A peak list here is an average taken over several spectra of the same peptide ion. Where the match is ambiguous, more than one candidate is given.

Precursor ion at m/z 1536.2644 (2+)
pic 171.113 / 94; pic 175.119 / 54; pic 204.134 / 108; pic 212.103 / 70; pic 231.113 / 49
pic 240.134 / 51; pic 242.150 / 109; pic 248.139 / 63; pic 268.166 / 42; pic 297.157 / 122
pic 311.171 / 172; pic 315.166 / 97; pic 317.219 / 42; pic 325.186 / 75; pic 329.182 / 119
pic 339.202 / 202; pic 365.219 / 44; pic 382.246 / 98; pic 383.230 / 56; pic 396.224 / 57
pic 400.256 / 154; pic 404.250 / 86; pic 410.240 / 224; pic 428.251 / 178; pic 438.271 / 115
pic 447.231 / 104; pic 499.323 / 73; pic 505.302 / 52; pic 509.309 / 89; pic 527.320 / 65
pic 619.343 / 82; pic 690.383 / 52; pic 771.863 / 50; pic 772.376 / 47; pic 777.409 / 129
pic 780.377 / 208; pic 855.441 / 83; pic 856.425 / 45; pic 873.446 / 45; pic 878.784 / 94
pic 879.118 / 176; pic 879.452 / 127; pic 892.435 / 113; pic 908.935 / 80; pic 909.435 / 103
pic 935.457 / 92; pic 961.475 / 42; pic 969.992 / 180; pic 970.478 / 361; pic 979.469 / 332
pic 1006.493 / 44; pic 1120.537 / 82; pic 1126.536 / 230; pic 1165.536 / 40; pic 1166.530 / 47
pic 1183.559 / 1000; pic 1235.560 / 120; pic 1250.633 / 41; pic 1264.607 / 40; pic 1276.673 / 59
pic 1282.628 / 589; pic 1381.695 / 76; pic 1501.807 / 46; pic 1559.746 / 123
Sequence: TRLSFETSM(ox)HRLGASVVGFSDSANTSLGK
Estimated confidence: high
Elemental formula: C130H211N39O45S | Backbone bonds with an ion: 14 of 28 | Protein match: Aspartate carbamoyltransferase catalytic subunit (pyrB, P0A786) | Position in protein: 56-84 | Organism: Escherichia coli | Residues whose order the peaks leave open: T1-R11, L12-S15, G28-K29
Marked peaks:
204.13 → y2
317.22 → y3
404.25 → y4
505.30 → y5
619.34 → y6
690.38 → y7
777.41 → y8
892.44 → y9
979.47 → y10
1126.54 → y11
1183.56 → y12
1282.63 → y13
1381.70 → y14
855.44 → y18²⁺
1166.53 → y12-NH3
1264.61 → y13-H2O
171.11 → int(LG)
242.15 → int(LGA)
315.17 → int(GASV)
329.18 → int(LGAS)

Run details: Organism(s): Escherichia coli. Fragmentation mode: HCD.